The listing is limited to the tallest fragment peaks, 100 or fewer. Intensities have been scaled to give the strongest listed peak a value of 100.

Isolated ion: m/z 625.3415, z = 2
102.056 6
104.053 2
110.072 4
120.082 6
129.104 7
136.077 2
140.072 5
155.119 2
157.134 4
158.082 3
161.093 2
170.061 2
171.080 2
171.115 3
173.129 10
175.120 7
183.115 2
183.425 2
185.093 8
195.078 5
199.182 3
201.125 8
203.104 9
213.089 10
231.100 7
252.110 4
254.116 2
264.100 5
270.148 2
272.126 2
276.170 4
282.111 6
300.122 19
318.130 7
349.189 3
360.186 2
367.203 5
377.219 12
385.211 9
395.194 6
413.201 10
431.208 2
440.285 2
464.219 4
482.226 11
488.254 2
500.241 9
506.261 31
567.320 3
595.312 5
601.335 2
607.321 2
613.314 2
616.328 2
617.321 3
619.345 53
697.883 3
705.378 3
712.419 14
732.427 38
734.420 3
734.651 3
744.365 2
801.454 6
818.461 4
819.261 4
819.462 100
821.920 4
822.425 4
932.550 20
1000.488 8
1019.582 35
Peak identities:
102.056: a1
173.129: SL-28 internal
175.120: y1
183.115: SL-18 internal
201.125: SL internal
203.104: a2
213.089: b2-18
231.100: b2
276.170: y2
300.122: b3-18
318.130: b3
360.186: y3-17
377.219: y3
413.201: b4-18
488.254: y4-18
500.241: b5-18
506.261: y4
601.335: y5-18
616.328: prec-18^2
619.345: y5
732.427: y6
801.454: y7-18
819.462: y7
932.550: y8
1019.582: y9
Rank 1: ETSLSLLETTR
ID confidence: 99%
Mods: none
Elemental formula: C52H92N14O21
Monoisotopic mass: 1248.6561 Da
Bonds covered: 9 of 10
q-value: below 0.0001
From protein: 3-beta hydroxysteroid dehydrogenase (C3Y92_03595, A0A4P6HIW9)
Residues: 276-286

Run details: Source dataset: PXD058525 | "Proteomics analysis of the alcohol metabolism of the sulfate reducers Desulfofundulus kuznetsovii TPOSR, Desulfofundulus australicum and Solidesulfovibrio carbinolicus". Proteins were digested with trypsin. Fragmentation: HCD; instrument: Orbitrap Exploris 480.